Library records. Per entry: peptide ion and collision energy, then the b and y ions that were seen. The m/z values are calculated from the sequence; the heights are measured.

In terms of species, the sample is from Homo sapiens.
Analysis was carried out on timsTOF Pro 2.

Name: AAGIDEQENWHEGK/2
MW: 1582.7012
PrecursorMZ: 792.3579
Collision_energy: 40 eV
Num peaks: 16
333.177 76 y3
428.214 44 b5
470.236 54 y4
656.315 75 y5
770.358 30 y6
814.358 76 b8
899.401 79 y7
928.401 44 b9
1027.459 27 y8
1114.480 43 b10
1156.502 100 y9
1251.539 63 b11
1271.529 79 y10
1380.582 64 b12
1441.634 38 y12
1512.671 53 y13

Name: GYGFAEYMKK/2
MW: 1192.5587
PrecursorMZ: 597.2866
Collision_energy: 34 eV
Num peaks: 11
221.092 43 b2
275.208 59 y2
278.114 51 b3
406.248 55 y3
569.312 51 y4
698.354 100 y5
769.391 68 y6
916.460 40 y7
973.481 90 y8
1047.460 6 b9
1136.545 32 y9

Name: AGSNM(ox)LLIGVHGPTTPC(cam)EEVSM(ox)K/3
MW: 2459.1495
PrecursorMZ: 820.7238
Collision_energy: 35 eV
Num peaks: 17
294.148 37 y2
477.176 45 b5
480.249 43 y4
555.292 57 b11^2
583.803 82 b12^2
590.260 60 b6
609.291 88 y5
703.344 86 b7
733.377 58 b15^2
738.334 36 y6
794.361 60 y14^2
816.428 55 b8
822.871 46 y15^2
935.956 42 y17^2
992.498 100 y18^2
995.417 49 y8
1066.015 52 y19^2

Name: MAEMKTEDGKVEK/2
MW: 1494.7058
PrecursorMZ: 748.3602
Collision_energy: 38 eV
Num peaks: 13
276.155 37 y2
332.127 100 b3
375.224 66 y3
463.168 87 b4
560.340 67 y5
591.263 57 b5
804.410 66 y7
905.457 45 y8
936.380 67 b8
1033.552 36 y9
1164.593 99 y10
1220.565 42 b11
1293.635 23 y11

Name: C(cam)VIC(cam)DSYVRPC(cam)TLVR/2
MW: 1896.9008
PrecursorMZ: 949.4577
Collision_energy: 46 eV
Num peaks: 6
387.271 20 y3
488.319 49 y4
648.350 100 y5
745.403 72 y6
1153.513 8 b9
1250.667 56 y10

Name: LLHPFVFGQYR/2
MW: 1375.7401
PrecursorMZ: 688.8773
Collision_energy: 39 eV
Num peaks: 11
364.234 100 b3
461.287 39 b4
523.262 41 y4
670.331 50 y5
707.424 38 b6
769.399 42 y6
854.492 5 b7
916.468 43 y7
1013.520 88 y8
1039.572 18 b9
1150.579 18 y9

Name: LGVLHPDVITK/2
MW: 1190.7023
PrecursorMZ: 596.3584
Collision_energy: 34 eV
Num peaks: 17
248.160 30 y2
270.181 18 b3
361.245 18 y3
383.265 46 b4
460.313 4 y4
520.324 30 b5
575.340 23 y5
617.377 20 b6
672.393 38 y6
732.404 26 b7
809.452 100 y7
831.472 50 b8
922.536 21 y8
944.556 18 b9
1021.604 26 y9
1045.604 40 b10
1078.625 8 y10

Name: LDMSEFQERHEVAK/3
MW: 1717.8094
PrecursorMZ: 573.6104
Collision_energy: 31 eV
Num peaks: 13
229.118 52 b2
360.159 11 b3
572.299 41 y9^2
636.820 58 y10^2
637.285 76 b10^2
680.336 68 y11^2
739.421 28 y6
745.856 67 y12^2
751.341 34 b12^2
803.370 100 y13^2
868.464 31 y7
996.522 17 y8
1272.633 17 y10

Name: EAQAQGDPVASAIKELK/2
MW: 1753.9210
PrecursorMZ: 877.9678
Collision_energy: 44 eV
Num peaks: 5
389.239 78 y3
528.241 78 b5
859.525 30 y8
1055.646 100 y10
1227.694 97 y12

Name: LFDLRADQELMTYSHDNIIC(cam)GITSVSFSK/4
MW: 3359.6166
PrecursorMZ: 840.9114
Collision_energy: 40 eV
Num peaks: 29
468.245 22 y4
543.268 21 y10^2
544.772 28 b9^2
567.314 37 y5
599.810 35 y11^2
654.346 39 y6
656.352 17 y12^2
716.409 27 b6
755.393 43 y7
831.436 9 b7
839.417 17 y15^2
868.477 45 y8
925.499 16 y9
964.465 23 y17^2
968.449 48 b16^2
1014.988 30 y18^2
1025.470 64 b17^2
1080.509 90 y19^2
1082.012 100 b18^2
1085.530 58 y10
1088.537 18 b9
1137.051 35 y20^2
1138.554 35 b19^2
1198.614 20 y11
1201.621 14 b10
1218.570 26 b20^2
1247.080 31 b21^2
1332.662 5 b11
1683.805 20 b14

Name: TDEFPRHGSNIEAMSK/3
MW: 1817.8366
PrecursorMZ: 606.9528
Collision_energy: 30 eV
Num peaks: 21
217.082 35 b2
346.124 31 b3
365.185 28 y3
436.222 10 y4
493.193 28 b4
514.233 30 b9^2
565.265 20 y5
571.255 27 b10^2
663.833 100 y12^2
678.349 36 y6
692.318 17 b12^2
727.837 25 b13^2
737.367 34 y13^2
793.357 14 b14^2
801.888 22 y14^2
836.873 27 b15^2
859.402 34 y15^2
883.406 25 b7
936.445 17 y9
1073.504 22 y10
1326.658 14 y12